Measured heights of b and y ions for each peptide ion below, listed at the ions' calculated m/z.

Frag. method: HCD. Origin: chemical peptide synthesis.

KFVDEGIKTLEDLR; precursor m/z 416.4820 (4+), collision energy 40
175.1190 739 y1
276.1707 50 b2
288.2030 999 y2
375.2391 90 b3
403.2299 280 y3
437.7533 40 y7++
490.2660 160 b4
532.2725 90 y4
645.3566 80 y5
676.3301 20 b6
746.4043 170 y6
789.4141 40 b7
874.4993 40 y7

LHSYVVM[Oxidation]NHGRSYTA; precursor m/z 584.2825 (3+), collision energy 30
191.1026 80 y2
251.1503 999 b2
338.1823 120 b3
396.1934 80 y7++
453.2148 50 y8++
526.7325 60 y9++
576.2667 180 y10++
600.3140 40 b5
625.8010 130 y11++
654.3206 270 y6
707.3326 160 y12++
750.8486 999 y13++
791.3795 110 y7
819.3781 70 y14++
905.4224 120 y8
1052.4578 80 y9
1151.5262 40 y10

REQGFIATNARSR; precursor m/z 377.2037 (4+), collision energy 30
175.1190 60 y1
207.6084 20 b3++
262.1510 20 y2
286.1510 80 b2
302.1697 20 y5++
352.6935 170 y6++
366.1954 20 b6++
388.2121 999 y7++
414.2096 80 b3
444.7541 639 y8++
471.2310 460 b4
518.2883 60 y9++
546.7991 40 y10++
603.3322 10 y5
618.2994 210 b5
704.3798 20 y6
731.3835 10 b6
775.4169 10 y7

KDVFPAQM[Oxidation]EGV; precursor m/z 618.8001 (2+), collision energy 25
118.0863 40 y1
175.1077 130 y2
244.1292 110 b2
304.1503 60 y3
343.1976 170 b3
393.7109 30 b7++
451.1857 130 y4
467.2286 100 b8++
490.2660 999 b4
531.7499 80 b9++
560.2606 120 b10++
579.2443 60 y5
587.3188 80 b5
650.2814 40 y6
658.3559 90 b6
747.3342 989 y7
786.4145 160 b7
894.4026 130 y8
933.4499 110 b8
1062.4924 100 b9
1119.5139 40 b10

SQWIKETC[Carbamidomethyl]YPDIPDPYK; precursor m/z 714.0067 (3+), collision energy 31
147.1128 120 y1
216.0979 639 b2
310.1761 67 y2
402.1772 280 b3
407.2289 946 y3
472.7398 333 y8++
515.2612 93 b4
522.2559 67 y4
554.2715 27 y9++
619.3086 826 y5
732.3926 373 y6
772.3988 53 b6
813.3795 93 y13++
847.4196 173 y7
869.9214 27 y14++
873.4465 67 b7
944.4724 999 y8
962.9611 107 y15++
1033.4772 173 b8
1107.5356 93 y9
1196.5405 80 b9
1368.6140 27 y11
1497.6566 27 y12

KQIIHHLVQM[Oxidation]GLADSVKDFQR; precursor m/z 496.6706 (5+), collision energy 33
175.1190 529 y1
257.1608 30 b2
283.1401 20 y4++
303.1775 130 y2
323.8713 30 b8+++
347.1876 210 y5++
366.5575 220 b9+++
370.2449 40 b3
379.2270 370 b6++
396.7218 70 y6++
415.5692 100 b10+++
434.5764 20 b11+++
435.7690 320 b7++
440.2378 440 y7++
450.2459 330 y3
483.3289 30 b4
485.3033 529 b8++
497.7513 390 y8++
533.2698 999 y9++
549.3326 500 b9++
565.2729 490 y4
589.8118 150 y10++
618.3226 310 y11++
620.3879 90 b5
622.8502 60 b10++
651.3610 200 b11++
693.3679 380 y5
757.4468 40 b6
792.4363 80 y6
879.4683 150 y7
969.5992 30 b8
994.4952 40 y8
1065.5323 40 y9

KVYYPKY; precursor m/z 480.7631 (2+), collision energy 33
182.0812 222 y1
228.1707 67 b2
310.1761 289 y2
391.2340 89 b3
407.2289 999 y3
554.2973 266 b4
570.2922 178 y4
651.3501 44 b5
733.3555 111 y5
779.4450 22 b6
832.4240 67 y6

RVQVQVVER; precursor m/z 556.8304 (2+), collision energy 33
175.1190 999 y1
304.1616 30 y2
306.1848 40 b5++
384.2354 40 b3
403.2299 30 y3
483.3038 60 b4
502.2984 50 y4
611.3624 180 b5
630.3569 80 y5
710.4308 270 b6
729.4254 100 y6
809.4992 200 b7
857.4839 180 y7
938.5418 490 b8
956.5524 270 y8

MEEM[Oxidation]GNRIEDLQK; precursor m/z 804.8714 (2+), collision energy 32
147.1128 969 y1
261.0904 669 b2
275.1714 490 y2
388.2554 749 y3
390.1329 270 b3
503.2824 320 y4
610.3086 100 y10++
611.2474 370 b10++
632.3250 140 y5
674.8299 150 y11++
864.3339 110 b7
977.4179 110 b8
1072.5746 140 y9
1106.4604 150 b9
1221.4874 999 b10
1334.5715 360 b11
1462.6301 250 b12

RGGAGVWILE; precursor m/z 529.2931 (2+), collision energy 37
148.0604 260 y1
261.1445 310 y2
342.6824 50 b7++
399.2099 50 b5
498.2783 410 b6
684.3576 999 b7
797.4417 500 b8
910.5258 50 b9

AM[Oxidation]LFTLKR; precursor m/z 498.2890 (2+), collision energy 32
175.1190 210 y1
219.0798 480 b2
303.2139 60 y2
332.1638 140 b3
332.7107 60 y5++
389.2527 140 y6++
416.2980 90 y3
462.7704 170 y7++
517.3456 400 y4
664.4141 729 y5
777.4981 999 y6

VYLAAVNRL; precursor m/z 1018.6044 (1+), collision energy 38
263.1390 999 b2
288.2030 100 y2
376.2231 749 b3
402.2459 160 y3
447.2602 400 b4
501.3144 90 y4
518.2973 300 b5
572.3515 90 y5
617.3657 50 b6
643.3886 60 y6
731.4086 30 b7
756.4727 40 y7
887.5098 90 b8

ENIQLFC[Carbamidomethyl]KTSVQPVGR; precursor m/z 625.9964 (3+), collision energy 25
214.6344 110 y4++
232.1404 70 y2
244.0928 300 b2
278.6637 20 y5++
331.2088 20 y3
357.1768 120 b3
428.2616 959 y4
485.2354 80 b4
486.2853 130 y9++
556.3202 430 y5
566.3006 330 y10++
598.3195 90 b5
611.3002 30 b10++
639.8348 979 y11++
655.3886 220 y6
696.3768 999 y12++
724.8638 30 b12++
742.4206 190 y7
745.3879 20 b6
760.4061 819 y13++
816.9481 529 y14++
843.4683 170 y8
873.9696 50 y15++
971.5632 50 y9
1221.5933 30 b10